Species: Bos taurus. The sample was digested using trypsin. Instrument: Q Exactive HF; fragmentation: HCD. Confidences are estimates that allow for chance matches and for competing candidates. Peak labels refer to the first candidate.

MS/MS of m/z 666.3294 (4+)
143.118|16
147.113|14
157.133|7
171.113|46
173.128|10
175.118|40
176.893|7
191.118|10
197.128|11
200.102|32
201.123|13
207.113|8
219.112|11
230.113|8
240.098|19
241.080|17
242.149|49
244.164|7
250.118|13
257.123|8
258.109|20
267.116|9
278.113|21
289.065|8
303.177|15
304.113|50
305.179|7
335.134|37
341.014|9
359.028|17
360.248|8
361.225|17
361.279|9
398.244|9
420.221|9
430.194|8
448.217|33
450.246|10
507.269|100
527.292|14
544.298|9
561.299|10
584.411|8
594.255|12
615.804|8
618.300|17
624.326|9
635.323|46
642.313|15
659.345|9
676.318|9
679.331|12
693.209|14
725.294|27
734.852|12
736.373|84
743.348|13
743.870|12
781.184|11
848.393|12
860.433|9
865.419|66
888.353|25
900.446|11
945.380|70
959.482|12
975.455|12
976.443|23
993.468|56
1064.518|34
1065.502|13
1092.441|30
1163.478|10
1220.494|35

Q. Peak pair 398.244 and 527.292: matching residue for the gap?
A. The gap is 129.048, which matches glutamate (E), residue mass 129.043.

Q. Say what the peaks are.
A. {"y1 +R": 175.12, "y2 +Q": 303.18, "y3 +F": 450.25, "y4 +G": 507.27, "y5 +Q": 635.32, "y6 +T": 736.37, "y7 +E": 865.42, "y8 +Q": 993.47, "y9 +A": 1064.52, "b3 +RLQ": 398.24, "b4 +E": 527.29, "b5 +D": 642.31, "b11 2+": 679.33, "b12 2+ +Q": 743.35, "y5-NH3": 618.30, "y7-NH3": 848.39, "y8-H2O": 975.46, "y8-NH3": 976.44, "y13-H2O 2+": 743.87, "b3-NH3 2+": 191.12, "b12-NH3 2+": 734.85, "AQ internal": 200.10, "TQ internal": 230.11, "QE-H2O internal": 240.10, "QQ internal": 257.12, "QE internal": 258.11, "AQET internal": 430.19}

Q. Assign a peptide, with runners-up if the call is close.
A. RLQEDKEQMAQQLAQETQGFQR
Posterior probability: 99%
Probably co-isolated: IGAFGYMEC[+57.0215]SAK [z=2] - y1 147.11, b2 171.11, b3 242.15, y3 305.18, y5 594.26, y6 725.29, y7 888.35, y8 945.38, y9 1092.44, y10 1163.48